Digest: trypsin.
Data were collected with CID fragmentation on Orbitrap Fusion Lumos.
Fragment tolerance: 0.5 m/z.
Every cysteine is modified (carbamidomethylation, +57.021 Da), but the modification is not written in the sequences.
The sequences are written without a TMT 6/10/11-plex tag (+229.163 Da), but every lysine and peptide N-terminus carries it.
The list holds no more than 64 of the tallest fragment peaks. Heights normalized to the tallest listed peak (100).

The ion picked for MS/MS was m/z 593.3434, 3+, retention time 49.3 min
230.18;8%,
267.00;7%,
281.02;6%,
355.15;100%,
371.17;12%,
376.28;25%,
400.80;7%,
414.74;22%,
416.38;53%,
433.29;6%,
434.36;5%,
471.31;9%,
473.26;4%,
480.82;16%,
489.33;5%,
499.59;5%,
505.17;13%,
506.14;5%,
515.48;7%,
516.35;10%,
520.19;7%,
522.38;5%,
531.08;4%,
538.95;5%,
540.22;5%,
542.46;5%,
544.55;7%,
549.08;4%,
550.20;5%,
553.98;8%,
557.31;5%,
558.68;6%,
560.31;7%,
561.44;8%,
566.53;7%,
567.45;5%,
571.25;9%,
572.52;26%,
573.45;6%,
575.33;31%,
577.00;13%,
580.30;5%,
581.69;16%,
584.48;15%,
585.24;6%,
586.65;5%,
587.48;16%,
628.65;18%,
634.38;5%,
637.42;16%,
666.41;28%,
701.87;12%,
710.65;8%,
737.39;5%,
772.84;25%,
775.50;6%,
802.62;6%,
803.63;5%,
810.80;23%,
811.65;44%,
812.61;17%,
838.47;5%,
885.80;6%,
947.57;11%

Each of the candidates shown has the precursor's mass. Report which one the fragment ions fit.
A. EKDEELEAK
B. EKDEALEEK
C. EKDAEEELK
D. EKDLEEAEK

Answer: B

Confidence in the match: confident, 99%
Ions assigned: 416.38 b3^2, 376.28 y1, 587.48 precursor-H2O^3, 480.82 b4^2, 637.42 b7^2, 505.17 y2, 947.57 y6, 516.35 b5^2, 710.65 y8^2, 634.38 y3, 506.14 y2 isotope